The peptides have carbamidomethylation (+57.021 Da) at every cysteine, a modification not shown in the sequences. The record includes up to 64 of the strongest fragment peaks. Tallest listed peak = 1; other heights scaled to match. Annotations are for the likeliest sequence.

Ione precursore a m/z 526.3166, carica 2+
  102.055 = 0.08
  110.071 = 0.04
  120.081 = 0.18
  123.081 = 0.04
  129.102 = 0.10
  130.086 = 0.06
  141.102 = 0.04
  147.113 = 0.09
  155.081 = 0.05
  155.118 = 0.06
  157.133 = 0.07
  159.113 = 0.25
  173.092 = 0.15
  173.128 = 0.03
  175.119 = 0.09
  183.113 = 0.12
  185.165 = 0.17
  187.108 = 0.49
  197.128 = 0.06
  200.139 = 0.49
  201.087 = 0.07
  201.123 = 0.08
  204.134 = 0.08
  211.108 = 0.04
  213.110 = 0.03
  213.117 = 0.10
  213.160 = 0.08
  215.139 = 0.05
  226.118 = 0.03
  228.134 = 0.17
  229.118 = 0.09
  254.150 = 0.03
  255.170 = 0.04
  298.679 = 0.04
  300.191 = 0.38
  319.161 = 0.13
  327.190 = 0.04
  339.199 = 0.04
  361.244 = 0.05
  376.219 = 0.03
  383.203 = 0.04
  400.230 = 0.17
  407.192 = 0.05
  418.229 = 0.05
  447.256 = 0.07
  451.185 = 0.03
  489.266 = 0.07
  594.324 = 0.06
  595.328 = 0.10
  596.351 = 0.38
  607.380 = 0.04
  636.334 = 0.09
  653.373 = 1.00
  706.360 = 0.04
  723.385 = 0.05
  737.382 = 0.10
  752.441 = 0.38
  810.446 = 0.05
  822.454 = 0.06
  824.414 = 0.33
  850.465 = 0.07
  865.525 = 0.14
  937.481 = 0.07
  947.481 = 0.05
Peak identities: int GP at 155.08, a2 at 159.11, y1 at 175.12, int VL-CO at 185.17, b2 at 187.11, int PV at 197.13, int VL at 213.16, int PAG at 226.12, int VGP at 254.15, y6^2 at 298.68, b3 at 300.19, y7^2 at 327.19, y4-NH3 at 383.20, y4 at 400.23, y6 at 596.35, y7 at 653.37, y8 at 752.44, y9 at 865.53
Call: SVLVGPVPAGR [confident, 99%]
Elemental formula: C47H82N14O13 | Mass error: +0.1 ppm | Share of listed intensity explained: 49% | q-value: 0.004 | Observed mass: 1050.619 Da | Stretches of unproven order: S1-V2, P6-V7, P8-G10

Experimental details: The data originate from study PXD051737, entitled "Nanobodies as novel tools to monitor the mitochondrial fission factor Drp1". Source organism: Homo sapiens. Sample conditions: strain: U2OS; material: cell lysate pull-down (bound fraction); extract: nanotrap immunoprecipitation. Proteins were cut into peptides with trypsin. Run on Q Exactive HF. Fragment m/z values are singly charged equivalents where a charge could be assigned, and as recorded otherwise.